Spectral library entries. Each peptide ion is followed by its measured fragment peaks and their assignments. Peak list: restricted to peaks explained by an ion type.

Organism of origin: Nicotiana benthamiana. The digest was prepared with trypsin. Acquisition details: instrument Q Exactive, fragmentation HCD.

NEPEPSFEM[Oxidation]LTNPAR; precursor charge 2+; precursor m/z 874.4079
    175.119(0.20) y1
    216.098(0.23) a2
    244.092(0.23) b2
    341.145(0.08) b3
    343.207(0.23) y3
    457.253(0.13) y4
    558.294(0.11) y5
    607.810(0.11) y11-CH4SO^2+
    639.809(1.00) y11^2+
    752.862(0.32) y13^2+
    818.418(0.11) y7
    1278.611(0.50) y11
    1440.706(0.14) y13-CH4SO
    1504.716(0.23) y13
Chance of being right: 0.90

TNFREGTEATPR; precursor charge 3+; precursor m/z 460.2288
    158.092(0.05) y1-NH3
    171.113(0.09) int. TP-CO
    173.093(0.06) int. AT
    175.119(0.32) y1
    188.103(0.04) a2
    199.072(0.06) b2-NH3
    199.108(0.04) int. TP
    216.098(0.17) b2
    255.145(0.22) y2-NH3
    272.172(0.31) y2
    287.151(0.04) y5^2+
    373.220(0.20) y3
    444.257(0.56) y4
    502.242(0.04) b4-NH3
    508.760(0.12) y9^2+
    555.291(0.13) y5-H2O
    573.295(0.42) y5
    573.786(0.10) y10-NH3^2+
    582.294(1.00) y10^2+
    630.803(0.18) y11-NH3^2+
    639.315(0.65) y11^2+
    674.347(0.06) y6
    688.307(0.07) b6-NH3
    705.331(0.09) b6
    731.364(0.07) y7
    788.369(0.07) b7-H2O
    789.350(0.06) b7-NH3
    806.379(0.06) b7
    860.415(0.07) y8
    918.397(0.05) b8-NH3
    935.426(0.05) b8
Chance of being right: 0.99

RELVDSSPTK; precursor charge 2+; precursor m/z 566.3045
    171.112(0.14) int. PT-CO
    199.108(0.16) int. PT
    248.161(0.12) y2
    286.154(0.04) b2
    327.203(0.09) y3-H2O
    345.213(0.70) y3
    432.245(0.07) y4
    498.302(0.09) b4
    519.278(0.44) y5
    557.302(0.36) parent-H2O^2+
    557.795(0.40) parent-NH3^2+
    596.305(0.07) b5-NH3
    613.332(0.96) b5
    634.302(0.07) y6
    700.363(0.19) b6
    759.404(0.38) a7
    769.387(0.32) b7-H2O
    787.395(1.00) b7
    957.500(0.12) a9
    958.510(0.14) a9 isotope
    985.497(0.32) b9
Chance of being right: 0.99

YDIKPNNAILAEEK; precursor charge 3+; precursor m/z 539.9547
    157.133(0.09) int. AI-CO
    185.128(0.11) int. AI
    199.180(0.12) int. IL-CO
    201.087(0.10) int. AE
    212.103(0.08) int. PN
    227.175(0.08) int. IL
    242.185(0.06) int. IK
    251.102(0.27) a2
    258.144(0.25) y2-H2O
    276.155(0.31) y2
    279.096(0.34) b2
    314.171(0.07) int. LAE
    326.146(0.07) int. PNN
    387.186(0.16) y3-H2O
    392.180(0.12) b3
    397.179(0.10) int. PNNA
    405.197(0.12) y3
    414.696(0.16) b7-NH3^2+
    423.210(0.17) b7^2+
    458.730(0.09) b8^2+
    476.233(0.44) y4
    549.789(0.11) y10^2+
    550.295(0.12) y10^2+ isotope
    589.318(1.00) y5
    613.840(0.16) y11^2+
    670.381(0.07) y12^2+
    702.402(0.47) y6
    727.896(0.09) y13^2+
    728.397(0.11) y13^2+ isotope
    731.372(0.08) b6
    773.436(0.09) y7
    828.391(0.07) b7-NH3
    845.415(0.20) b7
    899.426(0.07) b8-NH3
    916.448(0.25) b8
    1098.574(0.45) y10
Chance of being right: 0.99